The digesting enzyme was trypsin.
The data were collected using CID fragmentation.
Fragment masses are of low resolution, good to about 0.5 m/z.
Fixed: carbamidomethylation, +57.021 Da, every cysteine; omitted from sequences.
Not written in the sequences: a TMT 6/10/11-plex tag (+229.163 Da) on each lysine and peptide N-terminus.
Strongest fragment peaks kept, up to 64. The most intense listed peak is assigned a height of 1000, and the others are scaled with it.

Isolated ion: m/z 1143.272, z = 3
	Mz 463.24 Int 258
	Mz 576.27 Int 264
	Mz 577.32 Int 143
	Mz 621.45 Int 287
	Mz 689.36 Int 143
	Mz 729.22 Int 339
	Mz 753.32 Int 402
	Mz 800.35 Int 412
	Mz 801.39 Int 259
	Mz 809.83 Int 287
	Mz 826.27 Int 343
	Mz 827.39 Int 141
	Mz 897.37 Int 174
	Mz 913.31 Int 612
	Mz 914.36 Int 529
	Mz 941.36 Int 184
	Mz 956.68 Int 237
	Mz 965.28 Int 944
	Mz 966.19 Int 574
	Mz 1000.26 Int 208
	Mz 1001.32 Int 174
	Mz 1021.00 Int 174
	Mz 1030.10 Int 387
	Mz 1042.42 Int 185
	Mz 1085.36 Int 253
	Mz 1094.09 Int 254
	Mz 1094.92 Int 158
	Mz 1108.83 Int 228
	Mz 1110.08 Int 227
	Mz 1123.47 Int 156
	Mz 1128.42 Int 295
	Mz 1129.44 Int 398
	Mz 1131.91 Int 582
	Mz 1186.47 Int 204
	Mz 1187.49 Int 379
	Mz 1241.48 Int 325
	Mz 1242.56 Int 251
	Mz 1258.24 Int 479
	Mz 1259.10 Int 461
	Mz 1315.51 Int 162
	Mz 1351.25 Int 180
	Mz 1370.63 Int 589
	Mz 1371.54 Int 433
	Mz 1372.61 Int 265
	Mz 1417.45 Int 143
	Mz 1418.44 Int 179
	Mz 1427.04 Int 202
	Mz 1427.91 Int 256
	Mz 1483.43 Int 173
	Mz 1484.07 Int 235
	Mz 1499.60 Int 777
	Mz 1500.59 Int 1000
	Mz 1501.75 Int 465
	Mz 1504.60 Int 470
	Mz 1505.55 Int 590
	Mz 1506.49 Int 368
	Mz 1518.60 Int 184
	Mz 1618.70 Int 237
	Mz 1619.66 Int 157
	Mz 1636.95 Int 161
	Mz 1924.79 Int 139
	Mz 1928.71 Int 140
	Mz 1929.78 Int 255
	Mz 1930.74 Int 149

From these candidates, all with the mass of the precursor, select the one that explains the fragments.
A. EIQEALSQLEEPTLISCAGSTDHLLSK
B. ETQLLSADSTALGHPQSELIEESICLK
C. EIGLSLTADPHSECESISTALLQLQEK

Answer: A (EIQEALSQLEEPTLISCAGSTDHLLSK). b and y ions matched: 26 for A, 2 for B and 2 for C.

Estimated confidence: confident
Labelled peaks: 463.24 = y2 | 576.27 = y3 | 689.36 = y4 | 729.22 = b4 | 800.35 = b5 | 801.39 = b5 M+1 | 809.83 = y13^2 or y20^3 | 826.27 = y5 | 827.39 = y5 M+1 | 913.31 = b6 | 941.36 = y6 | 965.28 = y16^2 | 1000.26 = b7 | 1042.42 = y7 | 1094.09 = y18^2 | 1128.42 = b8 | 1129.44 = y8 | 1186.47 = y9 | 1241.48 = b9 | 1242.56 = b9 M+1 | 1258.24 = y21^2 | 1370.63 = b10 or b23^2 | 1417.45 = y11 or b24-H2O^2 | 1427.04 = b24^2 | 1483.43 = b25^2 | 1499.60 = b11 | 1504.60 = y12